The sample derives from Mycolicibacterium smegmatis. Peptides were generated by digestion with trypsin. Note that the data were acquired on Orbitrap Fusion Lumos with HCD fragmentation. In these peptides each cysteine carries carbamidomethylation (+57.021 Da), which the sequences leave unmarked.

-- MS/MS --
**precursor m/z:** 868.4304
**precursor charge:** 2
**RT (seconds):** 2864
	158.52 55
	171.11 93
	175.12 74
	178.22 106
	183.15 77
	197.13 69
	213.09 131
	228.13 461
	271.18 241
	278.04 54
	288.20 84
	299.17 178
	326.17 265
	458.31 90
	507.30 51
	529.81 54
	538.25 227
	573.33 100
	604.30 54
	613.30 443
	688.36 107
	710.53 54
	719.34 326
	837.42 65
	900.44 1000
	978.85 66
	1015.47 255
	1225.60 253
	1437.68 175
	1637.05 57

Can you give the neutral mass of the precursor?
In daltons, 1734.846, from (m/z − 1.00728) × 2.

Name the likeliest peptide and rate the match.
VAGAPDPLDPDDDAVLR
P(correct): 0.99

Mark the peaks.
  900.44 y8
  228.13 b3
  613.30 y11 2+
  719.34 y13 2+
  326.17 int. DPL
  1015.47 y9
  1225.60 y11
  271.18 y2-NH3
  538.25 int. PDPLD
  299.17 b4
  1437.68 y13
  213.09 int. PD
  688.36 y6
  573.33 y5
  171.11 b2
  458.31 y4
  288.20 y2
  175.12 y1
  604.30 y11-H2O 2+

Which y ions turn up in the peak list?
y1, y2, y4, y5, y6, y8, y9, y11 and y13.

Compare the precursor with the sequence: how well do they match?
Theory gives m/z 868.4285; the error is then +2.2 ppm.

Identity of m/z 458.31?
Ion: y4. m/z: 458.31. Corresponds to the last 4 residues (AVLR), charge 1+.